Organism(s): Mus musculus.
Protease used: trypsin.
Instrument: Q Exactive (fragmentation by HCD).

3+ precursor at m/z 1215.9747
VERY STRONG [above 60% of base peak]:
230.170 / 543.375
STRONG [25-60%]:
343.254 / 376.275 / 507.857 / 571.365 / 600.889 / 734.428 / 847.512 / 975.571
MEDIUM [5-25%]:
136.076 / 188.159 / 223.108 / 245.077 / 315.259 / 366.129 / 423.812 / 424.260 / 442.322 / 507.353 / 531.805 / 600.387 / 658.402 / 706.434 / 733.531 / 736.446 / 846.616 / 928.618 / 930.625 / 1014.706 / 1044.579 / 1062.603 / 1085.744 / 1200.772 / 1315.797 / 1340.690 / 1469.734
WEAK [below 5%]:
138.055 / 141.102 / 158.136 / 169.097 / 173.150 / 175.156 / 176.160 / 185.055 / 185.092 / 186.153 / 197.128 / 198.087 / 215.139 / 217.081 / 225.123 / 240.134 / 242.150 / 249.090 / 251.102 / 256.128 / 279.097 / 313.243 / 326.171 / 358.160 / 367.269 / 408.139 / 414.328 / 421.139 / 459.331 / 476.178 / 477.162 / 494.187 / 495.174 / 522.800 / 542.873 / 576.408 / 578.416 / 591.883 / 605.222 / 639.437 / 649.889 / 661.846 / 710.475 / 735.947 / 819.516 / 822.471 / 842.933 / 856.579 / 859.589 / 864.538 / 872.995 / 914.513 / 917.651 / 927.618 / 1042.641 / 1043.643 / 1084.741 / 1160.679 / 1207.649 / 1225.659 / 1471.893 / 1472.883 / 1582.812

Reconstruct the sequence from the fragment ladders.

Precursor at m/z 1215.9747 and 3+, hence neutral mass 3644.902 Da.

The y series goes from the C-terminus, and its starting value is water plus a proton (19.018):
y1 376.275: +357.257 = K(+229.16)
y2 733.531: +357.256 = K(+229.16)
y3 846.616: +113.085 = L/I
y4 917.651: +71.035 = A
y5 1014.706: +97.055 = P
y6 1085.744: +71.038 = A
y7 1200.772: +115.028 = D
y8 1315.797: +115.025 = tentatively D
y ion 1471.893: +156.096 = perhaps R, or G + V (order unknown)
From the last y ion to the intact peptide (MH+): 2174.02 = a gap (residues unknown)

b ladder, read from the N-terminal end, beginning with a proton (1.007):
b1 343.254: +342.247 = L/I with the terminal +229.16
b2 442.322: +99.068 = V
b3 571.365: +129.043 = E
b4 734.428: +163.063 = Y
b5 847.512: +113.084 = L/I
b6 975.571: +128.059 = Q
b7 1062.603: +87.032 = S
b8 1225.659: +163.056 = Y
b9 1340.690: +115.031 = D
b10 1469.734: +129.044 = E
b11 1582.812: +113.078 = L/I

From b 1582.812, y 1471.893 and the neutral mass: 592.21 = a gap (residues unknown)

These singly charged ions give only part of the sequence: (tmt)-LVEYLQSYDEL[592.21][156.096][115.025]DAPALK(tmt)K(tmt). L is written for L/I.

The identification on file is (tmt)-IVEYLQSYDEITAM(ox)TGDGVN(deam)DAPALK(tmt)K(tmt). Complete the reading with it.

592.21 = TAM(ox)TGD (calculated 592.216)
156.096 = GV (calculated 156.090)
115.025 = N(deam) (calculated 115.027)
Peptide mass: 3644.910 Da (calculated).

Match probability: 0.99
Interpreted peaks:
immonium Y: 136.076
internal-AP-CO: 141.102
internal-AP: 169.097
internal-IT-H2O: 197.128
internal-IT: 215.139
internal-DE-CO: 217.081
internal-SY-CO: 223.108
tag ion: 230.170
internal-APA: 240.134
internal-LQ: 242.150
internal-DE: 245.077
internal-M(ox)T: 249.090
internal-SY: 251.102
internal-YD: 279.097
a1: 315.259
b1: 343.254
internal-DEI: 358.160
internal-SYD: 366.129
y2++: 367.269
y1: 376.275
internal-YDE: 408.139
a2: 414.328
internal-M(ox)TGD: 421.139
y3++: 423.812
b2: 442.322
y4++: 459.331
internal-QSYD: 494.187
internal-SYDE: 495.174
y5++: 507.857
y6++: 543.375
b3: 571.365
y7-H2O++: 591.883
y7++: 600.889
internal-PALK(tmt): 639.437
y8-NH3++: 649.889
y8++: 658.402
a4: 706.434
y2: 733.531
b4: 734.428
y10++: 736.446
a5: 819.516
y12++: 822.471
y3: 846.616
b5: 847.512
y13++: 872.995
y4: 917.651
b6: 975.571
y5: 1014.706
b7: 1062.603
y6: 1085.744
y7: 1200.772
b8-H2O: 1207.649
b8: 1225.659
y8: 1315.797
b9: 1340.690
b10: 1469.734
y10: 1471.893
b11: 1582.812